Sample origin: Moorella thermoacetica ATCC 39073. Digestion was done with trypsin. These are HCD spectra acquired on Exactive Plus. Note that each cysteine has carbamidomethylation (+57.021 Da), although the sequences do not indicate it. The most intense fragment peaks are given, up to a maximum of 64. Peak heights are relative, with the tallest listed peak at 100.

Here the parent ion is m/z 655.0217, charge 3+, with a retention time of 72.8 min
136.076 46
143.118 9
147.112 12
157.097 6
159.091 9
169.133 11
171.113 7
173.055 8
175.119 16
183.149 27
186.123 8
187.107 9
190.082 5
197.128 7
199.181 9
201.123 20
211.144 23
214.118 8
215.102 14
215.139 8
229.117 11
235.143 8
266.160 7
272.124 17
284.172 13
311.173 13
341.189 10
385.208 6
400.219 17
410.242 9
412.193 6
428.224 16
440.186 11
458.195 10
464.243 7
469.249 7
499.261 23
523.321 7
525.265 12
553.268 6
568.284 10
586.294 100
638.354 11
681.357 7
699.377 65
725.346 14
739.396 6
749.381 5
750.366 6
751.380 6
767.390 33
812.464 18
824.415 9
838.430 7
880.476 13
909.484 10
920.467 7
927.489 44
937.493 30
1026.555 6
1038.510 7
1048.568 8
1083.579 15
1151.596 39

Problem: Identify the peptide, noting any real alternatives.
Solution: {"LPVNVDELGVDLLSASGHK": "high"}

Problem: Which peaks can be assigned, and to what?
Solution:
143.118	int(LG-CO)
147.112	y1
157.097	int(GV)
169.133	int(PV-CO)
171.113	int(LG)
183.149	a2
186.123	int(VN-CO)
187.107	int(VD-CO)
197.128	int(PV)
201.123	int(LS)
211.144	b2
214.118	int(VN)
215.102	int(VD)
229.117	int(DL)
266.160	y2-H2O
272.124	int(GVD)
284.172	y2
311.173	int(PVN)
341.189	y3
385.208	int(LGVD)
410.242	int(PVNV)
428.224	y4
464.243	y9(2+)
499.261	y5
523.321	b5
525.265	int(PVNVD)
568.284	y6-H2O
586.294	y6
638.354	b6
681.357	y7-H2O
699.377	y7
739.396	a7
749.381	b7-H2O
750.366	b7-NH3
767.390	b7
812.464	y8
880.476	b8
909.484	y9-H2O
920.467	b9-NH3
927.489	y9
937.493	b9
1026.555	y10
1083.579	y11
1151.596	b11

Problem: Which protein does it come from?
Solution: Cysteine desulfurase IscS (iscS, Q2RHY5), residues 185 to 203; it is shared, with other genes numbering 2.

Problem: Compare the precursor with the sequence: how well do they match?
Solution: The m/z should be 655.0213 in theory, so the error is +0.5 ppm.

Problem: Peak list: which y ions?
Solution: y1, y2, y3, y4, y5, y6, y7, y8, y9, y10 and y11.